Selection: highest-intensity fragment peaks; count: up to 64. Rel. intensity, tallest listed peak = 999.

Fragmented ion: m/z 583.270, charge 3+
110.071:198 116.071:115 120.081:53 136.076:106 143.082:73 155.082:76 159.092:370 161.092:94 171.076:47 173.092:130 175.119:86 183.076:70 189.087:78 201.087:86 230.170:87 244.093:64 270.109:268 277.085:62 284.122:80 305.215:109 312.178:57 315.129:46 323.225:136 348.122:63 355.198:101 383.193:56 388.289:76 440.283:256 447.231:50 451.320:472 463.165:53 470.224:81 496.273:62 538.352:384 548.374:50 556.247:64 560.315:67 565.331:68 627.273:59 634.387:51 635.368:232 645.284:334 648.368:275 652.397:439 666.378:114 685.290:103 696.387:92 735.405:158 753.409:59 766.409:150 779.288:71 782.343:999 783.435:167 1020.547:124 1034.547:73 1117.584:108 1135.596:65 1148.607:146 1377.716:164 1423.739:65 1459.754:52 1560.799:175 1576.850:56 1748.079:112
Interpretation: STNEAM(ox)EWMNSK(tmtpro)
Confidence in the match: good, 95%
Competing matches: STNEAMEW(ox)MNSK(tmtpro), speculative, 5%
Positional isomers that this scan does not fully resolve.
Molecular formula: C66[13C]7H115N17[15N]2O26S2
Monoisotopic mass: 1746.7878 Da
Matched intensity: 32%
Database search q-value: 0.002
Source protein: Heat shock 70 kDa protein 4 (Hspa4, O88600)
Order not shown by the fragments: S1-T2, N3-E7
Assigned peaks (best match): 451.32: y1 | 538.35: y2 | 652.40: y3 | 783.44: y4 | 189.09: b2 | 779.29: b7 | 634.39: y3-H2O | 635.37: y3-NH3 | 766.41: y4-NH3 | 171.08: b2-H2O | 161.09: a2 | 315.13: int(NEA) | 348.12: int(EAM(ox)) | 463.17: int(M(ox)EW) | 159.09: imm(W) | 305.22: whole tag

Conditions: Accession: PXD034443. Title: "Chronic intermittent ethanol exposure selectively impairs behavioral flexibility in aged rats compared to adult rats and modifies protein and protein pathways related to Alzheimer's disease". The sample was obtained from Rattus norvegicus. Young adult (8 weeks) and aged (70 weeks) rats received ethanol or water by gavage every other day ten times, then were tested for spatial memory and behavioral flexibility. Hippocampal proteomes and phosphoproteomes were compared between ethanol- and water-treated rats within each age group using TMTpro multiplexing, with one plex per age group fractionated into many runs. Experimental condition: material: hippocampus; time: young adult (8 weeks old at start); tmt mix: ethanol gavage and water gavage rats; fraction: 12. Protease: trypsin. MS instrument: Q Exactive HF.